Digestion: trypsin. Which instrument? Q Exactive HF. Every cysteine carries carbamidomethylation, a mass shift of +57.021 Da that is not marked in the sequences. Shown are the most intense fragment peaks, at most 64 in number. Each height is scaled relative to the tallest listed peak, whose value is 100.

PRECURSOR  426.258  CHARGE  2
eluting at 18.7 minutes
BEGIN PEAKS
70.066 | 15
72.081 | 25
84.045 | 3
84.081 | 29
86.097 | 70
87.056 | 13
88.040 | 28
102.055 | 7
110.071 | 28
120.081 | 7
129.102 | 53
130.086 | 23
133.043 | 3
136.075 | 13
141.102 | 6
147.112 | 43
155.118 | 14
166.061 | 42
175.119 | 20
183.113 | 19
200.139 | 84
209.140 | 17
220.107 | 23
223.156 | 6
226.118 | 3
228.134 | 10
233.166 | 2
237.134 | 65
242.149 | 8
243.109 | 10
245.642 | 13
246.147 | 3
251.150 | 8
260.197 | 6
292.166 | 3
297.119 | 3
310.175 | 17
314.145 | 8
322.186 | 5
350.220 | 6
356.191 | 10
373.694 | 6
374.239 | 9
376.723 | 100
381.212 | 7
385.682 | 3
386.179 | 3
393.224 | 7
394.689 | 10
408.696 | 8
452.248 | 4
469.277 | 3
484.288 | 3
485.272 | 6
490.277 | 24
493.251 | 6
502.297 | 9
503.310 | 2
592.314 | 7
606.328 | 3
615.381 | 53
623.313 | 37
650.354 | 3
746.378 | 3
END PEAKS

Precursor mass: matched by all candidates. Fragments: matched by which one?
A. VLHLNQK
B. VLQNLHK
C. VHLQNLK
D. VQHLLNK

Choice C, VHLQNLK.

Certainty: 0.99
Explained peaks:
- 147.112: y1
- 260.197: y2
- 374.239: y3
- 502.297: y4
- 615.381: y5
- 376.723: y6^2
- 237.134: b2
- 350.220: b3
- 592.314: b5
- 129.102: y1-H2O
- 130.086: y1-NH3
- 484.288: y4-H2O
- 485.272: y4-NH3
- 209.140: a2
- 200.139: internal-NL-CO
- 223.156: internal-HL-CO
- 228.134: internal-NL
- 242.149: internal-LQ
- 243.109: internal-QN
- 251.150: internal-HL
- 356.191: internal-LQN
- 469.277: internal-LQNL
- 493.251: internal-HLQN
- 72.081: imm(V)
- 84.045: imm(Q-NH3)
- 84.081: imm(K-NH3)
- 86.097: imm(L/I)
- 87.056: imm(N)
- 110.071: imm(H)